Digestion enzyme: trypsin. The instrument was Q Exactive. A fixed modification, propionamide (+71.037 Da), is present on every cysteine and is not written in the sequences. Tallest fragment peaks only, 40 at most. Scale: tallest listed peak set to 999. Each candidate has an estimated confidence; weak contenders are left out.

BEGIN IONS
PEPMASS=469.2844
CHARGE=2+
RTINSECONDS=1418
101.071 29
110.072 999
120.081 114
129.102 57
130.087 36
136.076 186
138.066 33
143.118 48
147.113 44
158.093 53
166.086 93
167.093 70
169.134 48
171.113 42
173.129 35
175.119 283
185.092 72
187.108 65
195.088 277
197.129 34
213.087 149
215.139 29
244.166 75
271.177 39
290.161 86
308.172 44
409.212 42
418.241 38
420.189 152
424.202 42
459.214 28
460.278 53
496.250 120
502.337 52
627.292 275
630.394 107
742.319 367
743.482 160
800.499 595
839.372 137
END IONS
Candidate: HGLQTLLR
Match probability: 99%
Chemical formula: C41H72N14O11; Calculated mass: 936.5505 Da; Intensity explained: 57%; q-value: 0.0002; Measured neutral mass: 936.554 Da
Interpreted peaks: imm. Q 101.071, imm. H 110.072, internal GL-CO 143.118, y1-NH3 158.093, a2 167.093, internal GL 171.113, y1 175.119, b2 195.088, internal TL 215.139, y2-NH3 271.177, b3-H2O 290.161, b3 308.172, precursor-H2O^2+ 460.278, y4 502.337, y5 630.394, y6 743.482, y7 800.499
Probable second peptide in the scan: VPDMSAYR (2+, m/z 469.72): b2 197.129, y4 496.250, y5 627.292, y6 742.319, y7 839.372